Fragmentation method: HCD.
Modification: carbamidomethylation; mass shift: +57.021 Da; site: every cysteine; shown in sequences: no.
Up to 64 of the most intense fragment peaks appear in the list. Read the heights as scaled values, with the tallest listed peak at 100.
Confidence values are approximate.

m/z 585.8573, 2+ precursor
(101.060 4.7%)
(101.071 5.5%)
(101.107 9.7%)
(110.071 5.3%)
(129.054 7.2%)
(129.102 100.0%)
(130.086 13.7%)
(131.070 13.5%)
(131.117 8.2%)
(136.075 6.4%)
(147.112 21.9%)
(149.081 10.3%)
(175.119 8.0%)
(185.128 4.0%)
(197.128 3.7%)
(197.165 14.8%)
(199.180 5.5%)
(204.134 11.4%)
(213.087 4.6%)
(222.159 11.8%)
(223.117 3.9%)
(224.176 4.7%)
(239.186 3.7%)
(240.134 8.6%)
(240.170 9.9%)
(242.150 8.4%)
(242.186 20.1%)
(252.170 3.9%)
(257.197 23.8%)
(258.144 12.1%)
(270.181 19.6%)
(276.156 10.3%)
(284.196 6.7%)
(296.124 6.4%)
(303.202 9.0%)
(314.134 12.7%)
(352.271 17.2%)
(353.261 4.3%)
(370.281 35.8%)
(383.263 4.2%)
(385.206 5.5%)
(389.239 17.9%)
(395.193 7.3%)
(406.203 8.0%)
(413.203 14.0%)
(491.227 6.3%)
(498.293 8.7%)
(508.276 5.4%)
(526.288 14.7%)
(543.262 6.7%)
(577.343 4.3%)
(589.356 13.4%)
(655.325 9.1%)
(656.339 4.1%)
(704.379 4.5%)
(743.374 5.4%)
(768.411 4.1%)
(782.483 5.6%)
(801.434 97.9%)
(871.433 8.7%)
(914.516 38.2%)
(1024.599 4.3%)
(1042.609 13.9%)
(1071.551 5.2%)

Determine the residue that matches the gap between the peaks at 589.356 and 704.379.
Gap 115.023: aspartate (D), residue mass 115.027.

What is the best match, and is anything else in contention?
#1 KKIPDTVLEK (almost certain)

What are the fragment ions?
147.11 = y1+ | 276.16 = y2+ | 389.24 = y3+ | 589.36 = y5+ | 704.38 = y6+ | 801.43 = y7+ | 914.52 = y8+ | 1042.61 = y9+ | 257.20 = b2+ | 370.28 = b3+ | 782.48 = b7+ | 1024.60 = b9+ | 129.10 = y1-H2O+ | 130.09 = y1-NH3+ | 258.14 = y2-H2O+ | 239.19 = b2-H2O+ | 240.17 = b2-NH3+ | 352.27 = b3-H2O+ | 101.11 = a1+ | 577.34 = prec-NH3++ | 213.09 = int(PD) | 242.19 = int(KI) | 296.12 = int(PDT-H2O) | 314.13 = int(PDT) | 413.20 = int(PDTV) | 526.29 = int(PDTVL) | 655.33 = int(PDTVLE)

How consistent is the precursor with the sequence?
Error in ppm: -1.6 (calculated m/z 585.8583).

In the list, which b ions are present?
b2, b3, b7 and b9.